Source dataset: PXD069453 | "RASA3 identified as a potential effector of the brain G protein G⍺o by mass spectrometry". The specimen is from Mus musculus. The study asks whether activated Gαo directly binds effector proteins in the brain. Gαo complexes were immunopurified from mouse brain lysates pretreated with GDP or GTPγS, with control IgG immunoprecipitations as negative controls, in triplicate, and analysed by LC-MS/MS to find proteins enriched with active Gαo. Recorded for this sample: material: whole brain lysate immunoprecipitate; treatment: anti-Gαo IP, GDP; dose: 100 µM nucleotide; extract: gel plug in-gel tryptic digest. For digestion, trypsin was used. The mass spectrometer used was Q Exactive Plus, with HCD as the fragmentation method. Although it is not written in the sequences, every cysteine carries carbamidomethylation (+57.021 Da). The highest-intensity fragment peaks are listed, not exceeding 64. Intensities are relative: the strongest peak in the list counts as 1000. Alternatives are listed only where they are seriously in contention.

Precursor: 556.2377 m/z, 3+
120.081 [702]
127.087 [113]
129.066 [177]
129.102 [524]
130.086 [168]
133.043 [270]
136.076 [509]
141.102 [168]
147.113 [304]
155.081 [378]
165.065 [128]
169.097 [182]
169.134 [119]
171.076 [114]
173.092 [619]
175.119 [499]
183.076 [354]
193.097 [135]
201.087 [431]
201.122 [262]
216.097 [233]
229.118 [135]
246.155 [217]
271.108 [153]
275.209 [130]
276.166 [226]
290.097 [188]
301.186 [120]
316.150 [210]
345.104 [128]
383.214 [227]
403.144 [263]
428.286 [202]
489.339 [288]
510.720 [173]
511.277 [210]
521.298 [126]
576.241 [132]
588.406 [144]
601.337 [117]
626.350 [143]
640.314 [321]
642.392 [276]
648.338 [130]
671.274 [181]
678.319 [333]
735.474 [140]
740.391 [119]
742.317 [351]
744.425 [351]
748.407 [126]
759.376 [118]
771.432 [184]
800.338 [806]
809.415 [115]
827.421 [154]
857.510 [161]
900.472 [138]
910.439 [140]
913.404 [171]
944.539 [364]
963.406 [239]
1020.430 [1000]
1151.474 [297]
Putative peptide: [Acetyl]-ASSDLMGYCEQHAR
Posterior probability: 0.85
Also possible: none of these 0.15
Mods: acetylation on the N-terminus; Formula: C67H103N21O25S2; Precursor error: +2.2 ppm; Explained intensity: 43%; Protein: Guanine nucleotide-binding protein G(I)/G(S)/G(O) subunit gamma-7 (Gng7, Q61016); Organism: Mus musculus
Fragment matches:
- C(cam) immonium, 133.043
- Y immonium, 136.076
- a2, 173.092
- y1, 175.119
- b2-H2O, 183.076
- b2, 201.087
- y2, 246.155
- internal SSD, 290.097
- internal SDL, 316.150
- y3, 383.214
- b4, 403.144
- y8 2+, 510.720
- y4, 511.277
- y9 2+, 576.241
- y5, 640.314
- y6, 800.338
- y7, 963.406
- y8, 1020.430
- y9, 1151.474